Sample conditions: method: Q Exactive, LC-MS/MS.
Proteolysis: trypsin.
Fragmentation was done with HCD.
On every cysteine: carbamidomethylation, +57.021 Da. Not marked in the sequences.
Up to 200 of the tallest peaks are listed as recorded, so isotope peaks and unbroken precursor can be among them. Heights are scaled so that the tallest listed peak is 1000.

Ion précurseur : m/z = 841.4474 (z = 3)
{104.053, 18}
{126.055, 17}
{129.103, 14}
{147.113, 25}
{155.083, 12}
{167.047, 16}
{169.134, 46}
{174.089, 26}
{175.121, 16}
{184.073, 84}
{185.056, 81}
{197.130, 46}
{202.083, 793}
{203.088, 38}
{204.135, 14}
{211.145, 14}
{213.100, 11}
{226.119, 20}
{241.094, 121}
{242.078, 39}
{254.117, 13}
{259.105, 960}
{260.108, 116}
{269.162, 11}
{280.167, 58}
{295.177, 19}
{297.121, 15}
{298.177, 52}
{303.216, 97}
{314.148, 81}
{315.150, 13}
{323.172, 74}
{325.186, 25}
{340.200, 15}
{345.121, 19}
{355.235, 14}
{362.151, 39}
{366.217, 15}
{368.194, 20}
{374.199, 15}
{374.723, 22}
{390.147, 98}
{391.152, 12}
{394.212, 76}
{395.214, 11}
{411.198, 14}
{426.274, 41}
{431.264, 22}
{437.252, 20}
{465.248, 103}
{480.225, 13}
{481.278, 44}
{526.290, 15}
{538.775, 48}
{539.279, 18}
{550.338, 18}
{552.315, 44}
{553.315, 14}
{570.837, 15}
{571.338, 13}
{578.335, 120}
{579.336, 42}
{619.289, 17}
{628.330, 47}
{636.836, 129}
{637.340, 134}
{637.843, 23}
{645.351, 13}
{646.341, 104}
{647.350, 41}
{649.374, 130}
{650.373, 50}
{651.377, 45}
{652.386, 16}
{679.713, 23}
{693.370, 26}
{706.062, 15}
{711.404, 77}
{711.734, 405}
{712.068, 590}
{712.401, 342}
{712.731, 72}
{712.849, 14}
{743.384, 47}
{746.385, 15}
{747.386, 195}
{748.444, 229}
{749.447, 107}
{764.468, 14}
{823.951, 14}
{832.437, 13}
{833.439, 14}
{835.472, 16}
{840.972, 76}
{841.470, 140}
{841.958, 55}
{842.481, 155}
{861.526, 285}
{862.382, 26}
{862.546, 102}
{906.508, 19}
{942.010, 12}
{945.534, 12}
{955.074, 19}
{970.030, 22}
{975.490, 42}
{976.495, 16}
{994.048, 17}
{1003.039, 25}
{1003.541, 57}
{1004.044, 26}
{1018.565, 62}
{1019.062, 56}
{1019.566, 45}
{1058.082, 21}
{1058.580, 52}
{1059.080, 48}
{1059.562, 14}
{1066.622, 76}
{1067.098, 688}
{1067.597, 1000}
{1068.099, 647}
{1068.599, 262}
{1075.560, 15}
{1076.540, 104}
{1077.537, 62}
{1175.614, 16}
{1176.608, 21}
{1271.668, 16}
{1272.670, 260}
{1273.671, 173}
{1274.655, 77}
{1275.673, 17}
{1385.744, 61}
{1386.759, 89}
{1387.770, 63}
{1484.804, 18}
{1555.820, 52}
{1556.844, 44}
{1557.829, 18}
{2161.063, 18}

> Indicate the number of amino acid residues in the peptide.
25 residues long.

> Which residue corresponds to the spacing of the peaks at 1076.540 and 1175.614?
Spacing 99.074 -> valine (V), residue mass 99.068.

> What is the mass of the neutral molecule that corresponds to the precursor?
It is 2521.320 Da, since (m/z − 1.00728) × 3 gives that value.

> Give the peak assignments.
y21++ 13C (1067.597), b3+ (259.105), b2+ (202.083), y21++ (1067.098), y21++ 13C2 (1068.099), y21++ 13C3 (1068.599), y11+ (1272.670), y6+ (747.386), y11+ 13C (1273.671), y11++ 13C (637.340), y11++ (636.836), b3-H2O+ (241.094), b3+ 13C (260.108), y5+ (646.341), y9+ (1076.540), internal PPGAAA (465.248), b4+ (390.147), y2+ (303.216), y12+ 13C (1386.759), b2-H2O+ (184.073), b2-NH3+ (185.056), internal PPGAA (394.212), internal PPGA (323.172), y12+ 13C2 (1387.770), y9+ 13C (1077.537), y20++ (1018.565), y12+ (1385.744), internal PVT-H2O (280.167), y20++ 13C (1019.062), y21-NH3++ (1058.580), internal PVT (298.177), y21-NH3++ 13C (1059.080), y9++ (538.775), y11-NH3++ (628.330), internal PV-CO (169.134), internal PV (197.130), y20++ 13C2 (1019.566), internal PGAAAI (481.278), y8+ (975.490), y5+ 13C (647.350), b3-NH3+ (242.078), a4+ (362.151), b2+ 13C (203.088), y12++ (693.370), a2+ (174.089), y1+ (147.113), y11++ 13C2 (637.843), y19++ (970.030), y21-H2O++ (1058.082), y10+ 13C (1176.608), internal PGAAA (368.194), internal PGA (226.119), immonium M (104.053), y13+ (1484.804), y9++ 13C (539.279), y10+ (1175.614), y8+ 13C (976.495), y6++ (374.199), internal PVTLD (526.290), internal LP (211.145), y1-H2O+ (129.103), internal AIAV (355.235), internal PG (155.083), b4+ 13C (391.152), internal PPGAA 13C (395.214)

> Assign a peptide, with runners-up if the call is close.
NSGMPPGAAAIAVLPVTLDTPMN(deam)RK
Confidence: 99%

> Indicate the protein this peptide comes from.
Dihydropteridine reductase (QDPR, P09417), residues 168 to 192.

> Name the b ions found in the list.
b2, b3 and b4.

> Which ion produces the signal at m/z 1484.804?
The annotation at m/z 1484.804 is y13+, which stands for the last 13 residues (VLPVTLDTPMNRK), charge 1+.

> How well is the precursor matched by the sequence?
By calculation the m/z is 841.4417, which means an error of +6.8 ppm.